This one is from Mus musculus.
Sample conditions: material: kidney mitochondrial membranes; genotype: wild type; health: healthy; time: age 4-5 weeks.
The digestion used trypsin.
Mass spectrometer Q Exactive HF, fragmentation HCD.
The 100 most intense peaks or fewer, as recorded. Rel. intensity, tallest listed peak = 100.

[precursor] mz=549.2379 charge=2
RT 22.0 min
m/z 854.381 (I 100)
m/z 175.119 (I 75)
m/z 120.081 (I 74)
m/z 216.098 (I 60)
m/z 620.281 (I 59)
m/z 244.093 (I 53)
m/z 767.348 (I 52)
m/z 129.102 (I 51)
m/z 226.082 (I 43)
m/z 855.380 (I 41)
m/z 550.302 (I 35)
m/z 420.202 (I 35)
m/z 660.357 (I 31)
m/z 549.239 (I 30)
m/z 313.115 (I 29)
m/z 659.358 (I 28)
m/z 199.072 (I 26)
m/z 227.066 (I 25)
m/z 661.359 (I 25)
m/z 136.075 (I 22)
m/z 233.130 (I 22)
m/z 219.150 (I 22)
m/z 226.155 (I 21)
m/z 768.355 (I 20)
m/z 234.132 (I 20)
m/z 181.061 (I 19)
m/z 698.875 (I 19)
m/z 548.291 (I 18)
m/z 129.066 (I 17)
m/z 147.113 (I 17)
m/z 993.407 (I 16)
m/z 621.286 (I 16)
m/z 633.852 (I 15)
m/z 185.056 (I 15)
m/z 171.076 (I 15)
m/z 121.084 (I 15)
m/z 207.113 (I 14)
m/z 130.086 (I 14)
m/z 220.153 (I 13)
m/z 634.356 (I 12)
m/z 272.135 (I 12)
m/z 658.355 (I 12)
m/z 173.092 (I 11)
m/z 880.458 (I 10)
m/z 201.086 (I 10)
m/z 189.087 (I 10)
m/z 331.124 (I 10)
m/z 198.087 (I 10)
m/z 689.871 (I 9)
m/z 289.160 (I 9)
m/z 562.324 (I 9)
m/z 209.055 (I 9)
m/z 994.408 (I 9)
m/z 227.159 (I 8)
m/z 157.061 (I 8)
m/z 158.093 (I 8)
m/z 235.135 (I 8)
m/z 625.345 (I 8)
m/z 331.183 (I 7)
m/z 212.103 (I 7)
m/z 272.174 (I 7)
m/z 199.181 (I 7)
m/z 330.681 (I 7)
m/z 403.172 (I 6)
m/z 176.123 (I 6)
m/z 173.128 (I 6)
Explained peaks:
- Imm-F, 120.081
- Imm-F isotope, 121.084
- y1-NH3, 158.093
- int. AE-CO, 173.092
- y1, 175.119
- y1 isotope, 176.123
- int. AE, 201.086
- a2, 216.098
- b2-H2O, 226.082
- b2-NH3, 227.066
- b2, 244.093
- y2-NH3, 272.135
- y2, 289.160
- b3-H2O, 313.115
- b3, 331.124
- y3-NH3, 403.172
- y3, 420.202
- prec²⁺, 549.239
- y5, 620.281
- y5 isotope, 621.286
- y6, 767.348
- y6 isotope, 768.355
- y7, 854.381
- y7 isotope, 855.380
Putative IDs:
  NESFAEMNR [99%]
Modified residues: none
Chemical formula: C44H68N14O17S
Calculated mass: 1096.4608 Da
Intensity explained: 55%
Bond coverage: 6 of 8
Organism: Mus musculus
Observed mass: 1096.461 Da